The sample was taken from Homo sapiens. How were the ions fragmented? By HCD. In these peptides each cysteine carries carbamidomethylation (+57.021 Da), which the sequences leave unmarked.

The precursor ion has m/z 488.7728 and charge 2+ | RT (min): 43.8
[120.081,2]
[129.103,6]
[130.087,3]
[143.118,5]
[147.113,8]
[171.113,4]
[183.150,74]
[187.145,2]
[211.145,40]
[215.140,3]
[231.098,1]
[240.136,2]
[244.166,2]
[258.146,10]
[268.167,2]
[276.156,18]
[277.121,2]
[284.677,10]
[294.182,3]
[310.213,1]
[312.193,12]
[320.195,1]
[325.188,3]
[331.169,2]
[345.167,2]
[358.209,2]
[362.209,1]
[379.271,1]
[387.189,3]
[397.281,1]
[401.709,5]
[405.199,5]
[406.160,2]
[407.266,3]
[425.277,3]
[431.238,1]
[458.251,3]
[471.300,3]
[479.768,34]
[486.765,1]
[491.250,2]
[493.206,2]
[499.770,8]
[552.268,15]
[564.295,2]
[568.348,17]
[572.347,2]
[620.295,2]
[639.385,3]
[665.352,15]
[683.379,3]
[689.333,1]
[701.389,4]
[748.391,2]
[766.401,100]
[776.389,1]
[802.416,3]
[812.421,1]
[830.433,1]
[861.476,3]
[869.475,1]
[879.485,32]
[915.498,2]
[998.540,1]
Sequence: PLTLFEEK
Match confidence: 99%
Chemical formula: C46H73N9O14; Monoisotopic mass: 975.5277 Da; Precursor error: +3.4 ppm; Matched intensity: 82%; Bond coverage: 7 of 7; Organism: Homo sapiens; Order not shown by the fragments: none
Peak labels: 120.081 [imm(F)], 129.103 [y1-18], 130.087 [y1-17], 147.113 [y1], 183.150 [a2], 187.145 [internal LT-28], 211.145 [b2], 215.140 [internal LT], 258.146 [y2-18], 276.156 [y2], 277.121 [internal FE], 294.182 [b3-18], 312.193 [b3], 362.209 [internal TLF], 387.189 [y3-18], 397.281 [a4], 405.199 [y3], 406.160 [internal FEE], 407.266 [b4-18], 425.277 [b4], 431.238 [y7-18^2+], 479.768 [parent-18^2+], 491.250 [internal TLFE], 552.268 [y4], 572.347 [b5], 665.352 [y5], 683.379 [b6-18], 701.389 [b6], 748.391 [y6-18], 766.401 [y6], 812.421 [b7-18], 830.433 [b7], 861.476 [y7-18], 879.485 [y7]